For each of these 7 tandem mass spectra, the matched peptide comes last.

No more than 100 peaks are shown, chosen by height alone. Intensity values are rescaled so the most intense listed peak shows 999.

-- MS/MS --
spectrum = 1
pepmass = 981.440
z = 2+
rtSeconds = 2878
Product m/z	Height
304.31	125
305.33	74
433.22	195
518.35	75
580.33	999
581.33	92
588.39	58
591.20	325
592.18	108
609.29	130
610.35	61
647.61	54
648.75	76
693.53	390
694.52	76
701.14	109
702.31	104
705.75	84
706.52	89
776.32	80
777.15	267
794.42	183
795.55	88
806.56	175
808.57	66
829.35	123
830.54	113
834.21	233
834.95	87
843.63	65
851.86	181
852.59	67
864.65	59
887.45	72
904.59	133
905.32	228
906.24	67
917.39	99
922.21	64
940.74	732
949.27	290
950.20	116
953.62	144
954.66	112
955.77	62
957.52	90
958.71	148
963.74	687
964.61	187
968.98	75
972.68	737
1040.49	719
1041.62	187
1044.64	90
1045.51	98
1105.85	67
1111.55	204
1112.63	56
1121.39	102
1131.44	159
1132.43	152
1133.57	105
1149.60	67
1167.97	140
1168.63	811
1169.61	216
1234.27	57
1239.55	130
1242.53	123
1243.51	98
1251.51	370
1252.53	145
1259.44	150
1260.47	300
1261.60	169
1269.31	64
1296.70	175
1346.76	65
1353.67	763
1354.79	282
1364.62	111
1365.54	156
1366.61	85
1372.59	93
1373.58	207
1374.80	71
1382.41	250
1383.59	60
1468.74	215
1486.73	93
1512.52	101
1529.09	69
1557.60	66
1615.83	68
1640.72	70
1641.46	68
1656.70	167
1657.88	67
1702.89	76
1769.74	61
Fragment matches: 304.31 = y2 | 433.22 = y3 | 580.33 = y4 | 693.53 = y5 | 806.56 = y6 | 953.62 = y7 | 1040.49 = y8 | 1111.55 = y9 | 1168.63 = y10 | 1239.55 = y11 | 1296.70 = y12 | 1353.67 = y13 | 1468.74 = y14 | 1615.83 = y15 | 808.57 = y15^2+ | 1702.89 = y16 | 851.86 = y16^2+ | 917.39 = y17^2+ | 609.29 = b5 | 794.42 = b8 | 591.20 = b5-18 | 776.32 = b8-18 | 905.32 = b10-17 | 1251.51 = b13-18 | 1364.62 = b14-18 | 1365.54 = b14-17 | 1640.72 = b16-18 | 1769.74 = b17-18 | 972.68 = p-18^2+ | 581.33 = y4 isotope | 610.35 = b5 isotope | 694.52 = y5 isotope | 795.55 = b8 isotope | 906.24 = b10-17 isotope | 954.66 = y7 isotope | 1041.62 = y8 isotope | 1112.63 = y9 isotope | 1169.61 = y10 isotope | 1354.79 = y13 isotope | 1366.61 = b14-17 isotope
Candidates, best first:
1. QMSFDGGAGASM[Oxidation]IIFEER (high)
Modifications: oxidation on M12; Bond coverage: 16 of 17; From protein: Crh-like protein (HYQ45_018000, A0A8I3AGQ5); Protein's organism: Verticillium longisporum; Neutral mass: 1960.865 Da

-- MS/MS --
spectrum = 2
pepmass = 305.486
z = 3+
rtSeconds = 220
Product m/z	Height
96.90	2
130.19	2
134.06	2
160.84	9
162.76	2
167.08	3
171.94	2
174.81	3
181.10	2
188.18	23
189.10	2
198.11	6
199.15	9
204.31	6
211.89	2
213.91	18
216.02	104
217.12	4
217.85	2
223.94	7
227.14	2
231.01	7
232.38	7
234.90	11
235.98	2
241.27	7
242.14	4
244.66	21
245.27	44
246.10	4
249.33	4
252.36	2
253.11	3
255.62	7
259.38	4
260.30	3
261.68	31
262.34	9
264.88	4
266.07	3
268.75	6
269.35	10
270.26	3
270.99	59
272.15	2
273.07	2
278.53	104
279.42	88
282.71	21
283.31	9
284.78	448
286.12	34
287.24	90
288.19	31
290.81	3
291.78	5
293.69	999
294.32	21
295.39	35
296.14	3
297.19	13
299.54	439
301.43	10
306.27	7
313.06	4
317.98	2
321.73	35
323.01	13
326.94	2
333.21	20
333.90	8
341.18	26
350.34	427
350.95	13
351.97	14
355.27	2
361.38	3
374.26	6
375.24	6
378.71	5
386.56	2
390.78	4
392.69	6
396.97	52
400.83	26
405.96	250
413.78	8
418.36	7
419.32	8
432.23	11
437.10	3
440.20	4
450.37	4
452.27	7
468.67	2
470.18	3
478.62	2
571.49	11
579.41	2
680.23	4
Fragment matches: 286.12 = y5^2+ | 321.73 = y6^2+ | 350.34 = y7^2+ | 400.83 = y8^2+ | 216.02 = b2 | 341.18 = y7-18^2+ | 282.71 = b6-18^2+ | 188.18 = a2 | 299.54 = p-18^3+
Candidates, best first:
1. NTGATHTGR (fairly high)
Modifications: none; Bond coverage: 4 of 8; Neutral mass: 913.436 Da

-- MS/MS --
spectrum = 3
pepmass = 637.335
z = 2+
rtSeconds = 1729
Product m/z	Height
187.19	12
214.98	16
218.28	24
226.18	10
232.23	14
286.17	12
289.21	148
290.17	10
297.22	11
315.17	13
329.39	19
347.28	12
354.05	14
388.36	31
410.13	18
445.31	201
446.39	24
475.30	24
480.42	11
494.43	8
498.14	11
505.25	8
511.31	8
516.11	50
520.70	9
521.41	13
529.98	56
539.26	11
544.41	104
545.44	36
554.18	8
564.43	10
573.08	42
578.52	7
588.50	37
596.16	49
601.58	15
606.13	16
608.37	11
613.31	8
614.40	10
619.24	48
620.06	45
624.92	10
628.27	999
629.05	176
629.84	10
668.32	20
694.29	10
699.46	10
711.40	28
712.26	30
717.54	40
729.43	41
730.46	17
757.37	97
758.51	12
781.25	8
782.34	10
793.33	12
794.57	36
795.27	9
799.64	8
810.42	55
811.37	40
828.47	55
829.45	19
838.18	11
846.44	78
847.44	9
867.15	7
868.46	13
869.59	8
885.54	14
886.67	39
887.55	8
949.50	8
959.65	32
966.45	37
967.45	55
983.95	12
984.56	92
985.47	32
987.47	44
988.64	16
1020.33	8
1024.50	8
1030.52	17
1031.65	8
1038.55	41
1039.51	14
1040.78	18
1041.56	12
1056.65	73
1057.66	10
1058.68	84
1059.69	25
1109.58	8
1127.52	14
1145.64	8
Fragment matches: 218.28 = y2 | 475.30 = y4 | 588.50 = y5 | 717.54 = y6 | 846.44 = y7 | 959.65 = y8 | 516.11 = y9^2+ | 573.08 = y10^2+ | 1056.65 = b9 | 828.47 = y7-18 | 668.32 = b6-18 | 1038.55 = b9-18 | 628.27 = p-18^2+ | 829.45 = y7-18 isotope | 847.44 = y7 isotope | 1039.51 = b9-18 isotope | 1057.66 = b9 isotope
Candidates, best first:
1. ENALEEIKEAK (high)
Modifications: none; Bond coverage: 8 of 10; Neutral mass: 1272.655 Da

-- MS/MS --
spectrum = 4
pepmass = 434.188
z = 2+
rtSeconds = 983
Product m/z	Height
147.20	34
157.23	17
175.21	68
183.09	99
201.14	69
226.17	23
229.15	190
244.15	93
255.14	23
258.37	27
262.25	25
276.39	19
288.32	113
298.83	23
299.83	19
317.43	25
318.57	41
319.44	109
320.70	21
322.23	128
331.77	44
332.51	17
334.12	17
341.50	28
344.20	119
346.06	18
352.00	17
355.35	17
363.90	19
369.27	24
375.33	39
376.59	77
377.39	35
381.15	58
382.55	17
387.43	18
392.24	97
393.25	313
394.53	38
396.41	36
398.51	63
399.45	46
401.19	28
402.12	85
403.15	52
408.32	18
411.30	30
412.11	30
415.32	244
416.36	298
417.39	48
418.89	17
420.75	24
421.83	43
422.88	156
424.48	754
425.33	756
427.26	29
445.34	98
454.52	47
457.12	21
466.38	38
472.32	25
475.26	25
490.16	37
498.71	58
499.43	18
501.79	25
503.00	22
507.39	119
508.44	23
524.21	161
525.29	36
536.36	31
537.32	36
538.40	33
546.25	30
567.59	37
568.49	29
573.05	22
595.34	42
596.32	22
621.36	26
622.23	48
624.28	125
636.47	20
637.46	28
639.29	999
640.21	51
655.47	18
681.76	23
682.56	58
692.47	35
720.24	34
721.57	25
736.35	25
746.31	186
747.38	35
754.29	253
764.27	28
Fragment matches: 175.21 = y1 | 322.23 = y2 | 393.25 = y3 | 524.21 = y4 | 639.29 = y5 | 754.29 = y6 | 229.15 = b2 | 344.20 = b3 | 475.26 = b4 | 546.25 = b5 | 622.23 = y5-17 | 736.35 = y6-18 | 201.14 = a2 | 425.33 = p-18^2+ | 525.29 = y4 isotope | 640.21 = y5 isotope
Candidates, best first:
1. LDDMAM[Oxidation]R (high)
Modifications: oxidation on M6; Bond coverage: 6 of 6; Neutral mass: 866.361 Da

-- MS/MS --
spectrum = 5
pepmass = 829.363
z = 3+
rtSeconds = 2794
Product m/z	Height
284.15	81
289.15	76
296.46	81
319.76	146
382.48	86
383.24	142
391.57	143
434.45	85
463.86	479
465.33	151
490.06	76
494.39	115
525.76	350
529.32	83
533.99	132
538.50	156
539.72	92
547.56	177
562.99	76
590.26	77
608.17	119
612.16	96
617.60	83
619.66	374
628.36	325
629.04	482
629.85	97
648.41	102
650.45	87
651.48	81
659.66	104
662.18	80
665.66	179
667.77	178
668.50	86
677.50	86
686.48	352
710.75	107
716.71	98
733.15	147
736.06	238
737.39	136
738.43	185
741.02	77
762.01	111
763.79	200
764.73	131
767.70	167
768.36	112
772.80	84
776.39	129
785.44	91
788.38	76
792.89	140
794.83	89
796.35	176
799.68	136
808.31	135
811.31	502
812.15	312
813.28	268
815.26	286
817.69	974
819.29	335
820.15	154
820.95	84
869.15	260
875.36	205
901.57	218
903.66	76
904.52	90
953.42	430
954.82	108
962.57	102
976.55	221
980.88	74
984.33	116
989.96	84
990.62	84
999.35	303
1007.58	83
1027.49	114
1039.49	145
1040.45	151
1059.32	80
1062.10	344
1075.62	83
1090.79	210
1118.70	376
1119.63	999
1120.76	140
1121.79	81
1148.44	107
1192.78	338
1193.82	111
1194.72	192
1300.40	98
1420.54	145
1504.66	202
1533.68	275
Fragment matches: 289.15 = y2 | 738.43 = y7 | 953.42 = y9 | 533.99 = y10^2+ | 677.50 = y13^2+ | 999.35 = y20^2+ | 490.06 = b5 | 662.18 = b7 | 1420.54 = b15 | 710.75 = b15^2+ | 1533.68 = b16 | 767.70 = b16^2+ | 1027.49 = b21^2+ | 529.32 = b6-18 | 901.57 = b19-18^2+ | 1062.10 = b22-18^2+
Candidates, best first:
1. DFGAVGDGIADDTDAINTAM[Oxidation]SSGNR (high)
Modifications: oxidation on M20; Bond coverage: 8 of 24; Neutral mass: 2485.067 Da

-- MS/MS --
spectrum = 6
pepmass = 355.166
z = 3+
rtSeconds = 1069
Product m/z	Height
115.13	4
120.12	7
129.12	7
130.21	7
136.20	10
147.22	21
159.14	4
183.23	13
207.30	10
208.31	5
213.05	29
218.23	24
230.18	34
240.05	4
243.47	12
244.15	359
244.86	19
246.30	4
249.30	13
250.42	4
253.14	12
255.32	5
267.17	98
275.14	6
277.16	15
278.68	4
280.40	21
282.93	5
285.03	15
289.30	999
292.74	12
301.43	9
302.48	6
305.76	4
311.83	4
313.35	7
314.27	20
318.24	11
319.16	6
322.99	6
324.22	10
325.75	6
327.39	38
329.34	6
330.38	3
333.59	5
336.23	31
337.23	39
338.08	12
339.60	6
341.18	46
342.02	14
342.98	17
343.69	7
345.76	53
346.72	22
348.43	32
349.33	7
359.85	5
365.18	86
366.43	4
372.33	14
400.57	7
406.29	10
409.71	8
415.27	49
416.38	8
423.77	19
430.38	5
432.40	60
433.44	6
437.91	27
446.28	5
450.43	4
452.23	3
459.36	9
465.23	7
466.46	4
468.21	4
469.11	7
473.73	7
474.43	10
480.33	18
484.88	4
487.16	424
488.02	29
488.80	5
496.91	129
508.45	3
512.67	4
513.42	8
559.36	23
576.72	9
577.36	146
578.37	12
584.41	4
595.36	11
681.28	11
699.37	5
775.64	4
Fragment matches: 147.22 = y1 | 218.23 = y2 | 365.18 = y3 | 577.36 = y5 | 289.30 = y5^2+ | 496.91 = y8^2+ | 487.16 = b4 | 244.15 = b4^2+ | 559.36 = y5-18 | 280.40 = y5-18^2+ | 341.18 = b6-18^2+ | 488.02 = b4 isotope | 578.37 = y5 isotope
Candidates, best first:
1. AYHDPDFAK (high)
Modifications: none; Bond coverage: 5 of 8; Neutral mass: 1062.476 Da

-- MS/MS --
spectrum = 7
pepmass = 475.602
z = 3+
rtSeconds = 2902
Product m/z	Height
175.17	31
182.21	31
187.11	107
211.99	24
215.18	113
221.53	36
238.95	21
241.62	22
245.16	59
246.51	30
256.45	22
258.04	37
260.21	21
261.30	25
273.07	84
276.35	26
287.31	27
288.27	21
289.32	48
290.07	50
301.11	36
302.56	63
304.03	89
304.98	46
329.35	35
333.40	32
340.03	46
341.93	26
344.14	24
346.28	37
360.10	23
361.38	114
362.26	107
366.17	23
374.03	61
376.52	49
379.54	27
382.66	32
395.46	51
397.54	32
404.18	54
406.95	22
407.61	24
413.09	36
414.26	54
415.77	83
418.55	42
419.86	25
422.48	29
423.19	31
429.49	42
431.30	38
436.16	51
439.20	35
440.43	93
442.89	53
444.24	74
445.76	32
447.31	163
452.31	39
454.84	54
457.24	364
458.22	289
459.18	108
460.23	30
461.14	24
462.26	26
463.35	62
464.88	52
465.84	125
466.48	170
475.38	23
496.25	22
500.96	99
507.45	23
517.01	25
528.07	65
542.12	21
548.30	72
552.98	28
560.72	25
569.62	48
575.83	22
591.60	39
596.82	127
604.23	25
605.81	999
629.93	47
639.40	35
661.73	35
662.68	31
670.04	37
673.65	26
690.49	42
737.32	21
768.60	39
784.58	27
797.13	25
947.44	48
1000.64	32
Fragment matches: 1000.64 = y10 | 500.96 = y10^2+ | 605.81 = y12^2+ | 215.18 = b2 | 596.82 = y12-18^2+ | 187.11 = a2
Candidates, best first:
1. TIPLPGGQLWGGTK (high)
Modifications: none; Bond coverage: 2 of 13; Neutral mass: 1423.784 Da

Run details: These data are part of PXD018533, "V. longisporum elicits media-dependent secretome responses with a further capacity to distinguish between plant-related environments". The sample under study is from Verticillium longisporum. Experimental condition: strain: Vl43; material: culture supernatant (exoproteome); medium: simulated xylem medium; time: 4 days in test medium after 4 days pre-culture. Proteins were digested with trypsin. MS/MS on LTQ Orbitrap Velos, fragmentation by CID. Fragment m/z values are accurate only to about 0.5.